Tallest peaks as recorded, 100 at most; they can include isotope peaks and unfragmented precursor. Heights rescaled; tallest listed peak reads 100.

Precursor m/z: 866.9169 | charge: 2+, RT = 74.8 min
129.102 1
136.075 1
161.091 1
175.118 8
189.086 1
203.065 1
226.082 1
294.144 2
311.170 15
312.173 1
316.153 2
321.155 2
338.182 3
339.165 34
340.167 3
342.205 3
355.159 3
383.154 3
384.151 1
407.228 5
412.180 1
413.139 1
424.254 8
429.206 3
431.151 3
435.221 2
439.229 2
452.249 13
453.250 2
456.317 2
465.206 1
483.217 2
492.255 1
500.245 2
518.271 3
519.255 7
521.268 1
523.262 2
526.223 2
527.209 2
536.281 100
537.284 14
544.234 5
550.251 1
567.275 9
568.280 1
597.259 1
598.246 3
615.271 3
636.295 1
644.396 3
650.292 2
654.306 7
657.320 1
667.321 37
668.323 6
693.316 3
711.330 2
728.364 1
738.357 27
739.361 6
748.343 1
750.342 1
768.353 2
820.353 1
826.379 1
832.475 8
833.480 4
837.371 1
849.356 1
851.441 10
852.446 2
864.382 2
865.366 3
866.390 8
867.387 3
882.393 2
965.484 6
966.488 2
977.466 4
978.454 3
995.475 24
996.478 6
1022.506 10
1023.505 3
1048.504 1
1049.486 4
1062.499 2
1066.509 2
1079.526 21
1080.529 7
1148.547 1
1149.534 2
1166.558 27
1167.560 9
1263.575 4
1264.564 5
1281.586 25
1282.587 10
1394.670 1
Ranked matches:
1. [-17.0265]-QNLLDSGGNLAMPTYR, 99%
PTMs: cyclisation to pyroglutamate on the N-terminus; Calculated monoisotopic mass: 1731.8250 Da; Matched intensity: 84%; Backbone bonds with an ion: 14 of 15
Explained peaks: y_4 (536.281), y_5 (667.321), b_3 (339.165), y_6 (738.357), y_11 (1166.558), y_12 (1281.586), b_10 (995.475), y_10 (1079.526), a_3 (311.170), y_4 iso1 (537.284), b_4 (452.249), y_7 (851.441), y_9 (1022.506), y_12 iso1 (1282.587), b_5 (567.275), y_11 iso1 (1167.560), a_4 (424.254), y_1 (175.118), y_4-NH3 (519.255), b_6 (654.306), y_10 iso1 (1080.529), b_10 iso1 (996.478), y_8 (965.484), y_5 iso1 (668.323), y_6 iso1 (739.361), y_12-NH3 (1264.564), b_10-H2O (977.466), y_12-H2O (1263.575), b_11-NH3 (1049.486), y_9 iso1 (1023.505), y_4-H2O (518.271), b_10-NH3 (978.454), b_3 iso1 (340.167), b_7-H2O (693.316), y_2 (338.182), b_8 (768.353), b_9-H2O (864.382), y_11-NH3 (1149.534), y_7 iso1 (852.446), b_9 (882.393), y_3 (439.229), b_11 (1066.509), b_4-NH3 (435.221), y_10-NH3 (1062.499), y_5-NH3 (650.292), b_3-H2O (321.155), y_8 iso1 (966.488), b_4 iso1 (453.250), b_7 (711.330), b_2 (226.082), y_13 (1394.670), b_5 iso1 (568.280), b_5-NH3 (550.251), b_11-H2O (1048.504), DS internal (203.065), b_6-H2O (636.295), a_3 iso1 (312.173), b_8-H2O (750.342), y_11-H2O (1148.547), imm. Y (136.075)

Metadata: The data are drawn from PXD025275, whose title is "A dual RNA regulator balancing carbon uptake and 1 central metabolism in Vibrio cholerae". Sample species: Vibrio cholerae O1 biovar El Tor str. N16961. Conditions of this sample: material: cell lysate immunoprecipitate; genotype: wild type with SPA-tagged vcdP over-expression plasmid; treatment: anti-FLAG pull-down; medium: LB; time: mid-log phase. Digestion of the proteins employed trypsin. Spectra were recorded on Q Exactive Plus using HCD fragmentation.